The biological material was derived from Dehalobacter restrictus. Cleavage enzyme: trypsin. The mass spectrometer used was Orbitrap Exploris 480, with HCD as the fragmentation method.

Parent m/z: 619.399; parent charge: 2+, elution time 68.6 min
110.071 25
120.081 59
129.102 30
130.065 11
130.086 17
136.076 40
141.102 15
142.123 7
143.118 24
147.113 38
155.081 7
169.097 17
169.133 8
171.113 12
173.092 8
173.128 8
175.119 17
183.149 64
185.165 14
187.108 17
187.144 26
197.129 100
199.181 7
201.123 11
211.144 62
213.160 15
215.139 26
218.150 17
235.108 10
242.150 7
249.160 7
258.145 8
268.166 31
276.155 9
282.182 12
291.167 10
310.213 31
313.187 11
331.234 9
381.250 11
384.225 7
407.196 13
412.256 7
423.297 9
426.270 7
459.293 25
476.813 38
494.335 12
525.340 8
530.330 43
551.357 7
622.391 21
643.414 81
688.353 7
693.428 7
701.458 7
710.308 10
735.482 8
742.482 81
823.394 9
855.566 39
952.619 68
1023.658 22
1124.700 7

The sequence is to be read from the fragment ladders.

The precursor sits at m/z 619.399 with charge 2+, so the neutral mass is 1236.783 Da.

y ladder as read from the C-terminus, with water plus a proton (19.018) as the base:
y1 147.113: +128.095 = K
y2 218.150: +71.037 = A
y3 331.234: +113.084 = L/I
y(n) 459.293: +128.059 = a mass that would fit Q, or A + G
y(n) 530.330: +71.037 = A
y(n) 643.414: +113.084 = L/I
y(n) 742.482: +99.068 = V
y(n) 855.566: +113.084 = L/I
y(n) 952.619: +97.053 = P
y(n) 1023.658: +71.039 = A
y(n) 1124.700: +101.042 = T
Difference between MH+ and the last y ion: 113.09 = L/I

So far the sequence reads LTAPLVLA<gap 128.059>LAK, with masses in place of the unread parts. Any L could be I.

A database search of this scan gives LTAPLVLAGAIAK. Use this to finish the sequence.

128.059 = GA (calculated 128.059)
Total: 1236.781 Da calculated, 1236.783 Da from the precursor.

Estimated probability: 99%
Peak assignments: {"147.11": "y1", "218.15": "y2", "331.23": "y3", "459.29": "y5", "530.33": "y6", "643.41": "y7", "742.48": "y8", "855.57": "y9", "952.62": "y10", "476.81": "y10^2", "1023.66": "y11", "1124.70": "y12", "215.14": "b2", "129.10": "y1-H2O", "130.09": "y1-NH3", "201.12": "y2-NH3", "197.13": "b2-H2O", "268.17": "b3-H2O", "187.14": "a2", "141.10": "AP-CO internal", "155.08": "TA-H2O internal", "169.10": "AP internal", "173.09": "TA internal", "183.15": "PL-CO internal", "185.17": "LV-CO internal", "211.14": "PL internal", "213.16": "LV internal", "242.15": "LAG internal", "282.18": "APL internal", "310.21": "PLV internal", "313.19": "LAGA internal", "381.25": "APLV internal", "423.30": "PLVL internal", "494.34": "PLVLA internal", "551.36": "PLVLAG internal"}